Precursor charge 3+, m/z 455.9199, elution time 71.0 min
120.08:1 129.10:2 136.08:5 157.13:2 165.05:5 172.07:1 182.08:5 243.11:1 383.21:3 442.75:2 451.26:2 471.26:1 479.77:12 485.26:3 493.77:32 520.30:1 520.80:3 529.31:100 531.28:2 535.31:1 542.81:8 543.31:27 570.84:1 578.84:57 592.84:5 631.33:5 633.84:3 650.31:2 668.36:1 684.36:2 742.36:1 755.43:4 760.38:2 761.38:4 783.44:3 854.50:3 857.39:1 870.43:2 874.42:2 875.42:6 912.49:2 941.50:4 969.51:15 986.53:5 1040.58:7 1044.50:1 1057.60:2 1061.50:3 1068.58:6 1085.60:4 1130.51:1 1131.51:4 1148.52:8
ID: VWSRRPFGVVY [more likely than not]
Peak identities: 120.08 imm F, 136.08 imm Y, 182.08 y1, 383.21 b6-NH3^2, 485.26 b8-NH3^2, 493.77 b8^2, 543.31 b9^2, 592.84 b10^2, 633.84 y10^2, 668.36 b5-NH3, 912.49 b7-NH3, 969.51 b8-NH3, 986.53 b8, 1068.58 b9-NH3, 1085.60 b9

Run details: The origin of the sample is Mus musculus. Sample details: strain: CBB6F1; material: mandible (dentary); genotype: wild type; treatment: post-mortem at 21 °C; time: 24 h post-mortem. Cleavage enzyme: trypsin. Recorded on Q Exactive.